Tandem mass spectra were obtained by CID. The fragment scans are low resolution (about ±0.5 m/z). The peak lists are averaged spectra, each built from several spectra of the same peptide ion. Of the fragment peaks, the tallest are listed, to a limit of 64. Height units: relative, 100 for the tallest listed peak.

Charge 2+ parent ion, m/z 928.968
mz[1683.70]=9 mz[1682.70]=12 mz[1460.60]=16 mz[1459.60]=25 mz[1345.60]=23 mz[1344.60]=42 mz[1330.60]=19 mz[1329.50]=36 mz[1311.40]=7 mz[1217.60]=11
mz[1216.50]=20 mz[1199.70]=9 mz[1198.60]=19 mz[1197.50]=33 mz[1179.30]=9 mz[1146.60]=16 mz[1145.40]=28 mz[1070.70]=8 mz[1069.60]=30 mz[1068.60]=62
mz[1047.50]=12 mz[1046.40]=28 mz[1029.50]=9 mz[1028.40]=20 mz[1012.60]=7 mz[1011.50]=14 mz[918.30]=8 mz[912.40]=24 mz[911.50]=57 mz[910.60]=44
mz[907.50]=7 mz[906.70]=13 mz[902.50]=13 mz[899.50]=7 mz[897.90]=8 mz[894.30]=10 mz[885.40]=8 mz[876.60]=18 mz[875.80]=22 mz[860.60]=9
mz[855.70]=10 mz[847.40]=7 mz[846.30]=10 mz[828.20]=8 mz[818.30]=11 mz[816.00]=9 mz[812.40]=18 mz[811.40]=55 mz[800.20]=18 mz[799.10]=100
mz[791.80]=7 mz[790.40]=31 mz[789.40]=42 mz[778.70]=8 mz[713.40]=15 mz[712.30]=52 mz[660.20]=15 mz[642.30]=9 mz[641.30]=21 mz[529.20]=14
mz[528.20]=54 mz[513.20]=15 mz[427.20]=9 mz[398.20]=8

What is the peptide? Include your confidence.
FLHDFEGTVVAITHDR
ID confidence: 0.99
Lower-ranked matches: nothing close

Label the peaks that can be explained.
398.20 → b3
427.20 → y3
513.20 → b4
528.20 → y4
529.20 → y4 isotope
641.30 → y5
660.20 → b5
712.30 → y6
713.40 → y6 isotope
789.40 → b6
799.10 → y14 2+
811.40 → y7
812.40 → y7 isotope
818.30 → a7
828.20 → b7-H2O
846.30 → b7
910.60 → y8
1011.50 → y9
1012.60 → y9 isotope
1028.40 → b9-H2O
1029.50 → b9-H2O isotope
1046.40 → b9
1047.50 → b9 isotope
1068.60 → y10
1069.60 → y10 isotope
1145.40 → b10
1146.60 → b10 isotope
1197.50 → y11
1198.60 → y11 isotope
1216.50 → b11
1217.60 → b11 isotope
1329.50 → b12
1330.60 → b12 isotope
1344.60 → y12
1345.60 → y12 isotope
1459.60 → y13
1460.60 → y13 isotope
1682.70 → b15
1683.70 → b15 isotope